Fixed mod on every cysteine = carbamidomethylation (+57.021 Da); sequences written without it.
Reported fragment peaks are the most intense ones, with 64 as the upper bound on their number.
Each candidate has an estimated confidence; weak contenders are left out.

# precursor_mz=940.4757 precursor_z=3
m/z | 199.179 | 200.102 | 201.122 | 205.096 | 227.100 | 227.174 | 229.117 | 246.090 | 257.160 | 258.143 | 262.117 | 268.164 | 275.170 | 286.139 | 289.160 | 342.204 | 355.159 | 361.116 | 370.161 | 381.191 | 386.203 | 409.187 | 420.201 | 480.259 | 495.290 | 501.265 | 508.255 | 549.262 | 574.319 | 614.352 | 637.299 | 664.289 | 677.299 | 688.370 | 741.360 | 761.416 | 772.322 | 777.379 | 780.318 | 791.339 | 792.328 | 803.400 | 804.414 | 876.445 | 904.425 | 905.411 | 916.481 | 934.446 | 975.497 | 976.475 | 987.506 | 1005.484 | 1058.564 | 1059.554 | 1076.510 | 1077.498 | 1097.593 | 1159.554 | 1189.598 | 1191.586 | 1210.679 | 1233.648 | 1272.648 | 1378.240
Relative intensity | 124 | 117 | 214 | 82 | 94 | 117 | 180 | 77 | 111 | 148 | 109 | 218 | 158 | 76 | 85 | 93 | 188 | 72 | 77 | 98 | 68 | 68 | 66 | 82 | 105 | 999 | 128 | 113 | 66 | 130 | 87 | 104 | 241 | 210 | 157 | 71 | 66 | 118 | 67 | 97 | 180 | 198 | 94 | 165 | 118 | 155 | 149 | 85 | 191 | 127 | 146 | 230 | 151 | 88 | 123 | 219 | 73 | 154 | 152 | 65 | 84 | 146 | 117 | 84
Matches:
  DILDKYDAAPGLINMDVVDFLPEQK 99%
Formula: C127H199N29O41S | Theoretical neutral mass: 2818.4099 Da | Backbone bonds with an ion: 13 of 24 | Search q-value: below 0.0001 | Taxon: Nitrospira moscoviensis | Observed mass: 2818.405 Da | Order not fixed by the main ion series: D1-I2, D4-A8, P10-G11, I13-M15, D16-V17, P22-E23, Q24-K25
Fragment annotation: y(2) (275.170); y(4) (501.265); y(5) (614.352); y(6) (761.416); y(7) (876.445); y(8) (975.497); y(10) (1189.598); b(2) (229.117); b(3) (342.204); b(8) (934.446); b(9) (1005.484); b(11) (1159.554); b(12) (1272.648); y(2)-H2O (257.160); y(2)-NH3 (258.143); y(3)-H2O (386.203); a(2) (201.122); PGL internal (268.164); PEQ internal (355.159); NMD internal (361.116); PGLIN internal (495.290)

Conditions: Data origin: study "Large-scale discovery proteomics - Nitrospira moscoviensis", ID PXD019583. Species: Nitrospira moscoviensis. Sample conditions: run type: fraction series; strain: M-1; genome: NZ_CP011801.1; material: cells; medium: NOB mineral salts medium with nitrite; setting: membrane bioreactor, steady state; extract: soluble protein fraction, high pH reversed-phase fractionated; fraction: high pH fraction 6. Digestion: trypsin. Acquisition was done on Q Exactive.